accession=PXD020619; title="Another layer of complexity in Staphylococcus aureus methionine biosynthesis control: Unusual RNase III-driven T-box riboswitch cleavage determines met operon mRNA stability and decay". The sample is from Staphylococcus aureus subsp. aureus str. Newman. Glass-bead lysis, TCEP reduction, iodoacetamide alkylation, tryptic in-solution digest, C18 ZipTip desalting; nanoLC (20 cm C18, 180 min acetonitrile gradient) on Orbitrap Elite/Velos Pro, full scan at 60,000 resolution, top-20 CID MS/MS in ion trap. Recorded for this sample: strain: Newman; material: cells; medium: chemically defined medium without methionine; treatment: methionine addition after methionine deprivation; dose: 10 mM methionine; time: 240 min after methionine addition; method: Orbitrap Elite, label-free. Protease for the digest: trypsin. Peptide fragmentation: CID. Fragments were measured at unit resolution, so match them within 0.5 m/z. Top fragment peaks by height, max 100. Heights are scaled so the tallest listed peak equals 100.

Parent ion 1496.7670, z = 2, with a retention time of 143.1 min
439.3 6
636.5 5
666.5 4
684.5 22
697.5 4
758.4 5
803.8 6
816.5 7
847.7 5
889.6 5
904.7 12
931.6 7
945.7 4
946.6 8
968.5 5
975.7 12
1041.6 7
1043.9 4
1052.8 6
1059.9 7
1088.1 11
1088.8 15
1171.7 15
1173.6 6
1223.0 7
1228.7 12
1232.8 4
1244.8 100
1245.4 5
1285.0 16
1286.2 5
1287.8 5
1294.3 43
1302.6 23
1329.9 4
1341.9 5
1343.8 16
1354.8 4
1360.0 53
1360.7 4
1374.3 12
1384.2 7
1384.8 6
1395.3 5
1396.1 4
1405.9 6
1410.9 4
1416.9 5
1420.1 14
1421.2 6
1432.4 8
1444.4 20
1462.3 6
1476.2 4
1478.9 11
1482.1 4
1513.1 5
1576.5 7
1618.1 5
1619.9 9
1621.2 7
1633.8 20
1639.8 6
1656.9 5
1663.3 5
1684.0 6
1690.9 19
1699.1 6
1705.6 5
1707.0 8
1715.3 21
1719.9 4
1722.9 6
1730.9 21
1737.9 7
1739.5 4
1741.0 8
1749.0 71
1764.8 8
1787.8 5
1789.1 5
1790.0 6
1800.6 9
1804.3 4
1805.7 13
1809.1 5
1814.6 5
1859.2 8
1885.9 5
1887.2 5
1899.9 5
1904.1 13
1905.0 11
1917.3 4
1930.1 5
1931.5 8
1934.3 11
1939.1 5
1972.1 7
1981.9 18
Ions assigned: 684.5 = y6, 847.7 = y7, 904.7 = y8, 975.7 = y9, 1088.8 = y10, 1244.8 = y12, 1360.0 = y13, 1619.9 = y15, 1690.9 = y16, 1934.3 = y18, 1052.8 = y20^2, 1088.1 = y21^2, 1294.3 = y25^2, 1432.4 = y27^2, 889.6 = b8, 946.6 = b9, 1302.6 = b12, 1633.8 = b15, 1749.0 = b16, 1374.3 = b26^2, 666.5 = y6-H2O, 1041.6 = b10-H2O, 1730.9 = b16-H2O, 1805.7 = b17 or y17
Best candidate: EYIPSVEAGLKDAMEN(deam)GVLAGYPLIDVK
Confidence in the match: almost certain, 99%
Calculated mass: 2991.5151 Da | Share of listed intensity explained: 49% | Backbone bonds with an ion: 16 of 27 | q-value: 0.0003 | Species: Staphylococcus aureus | Observed mass: 2991.519 Da | Order taken from the database: Y2-I3, P4-E7, K11-D12, M14-E15, G17-V18, P23-D26, V27-K28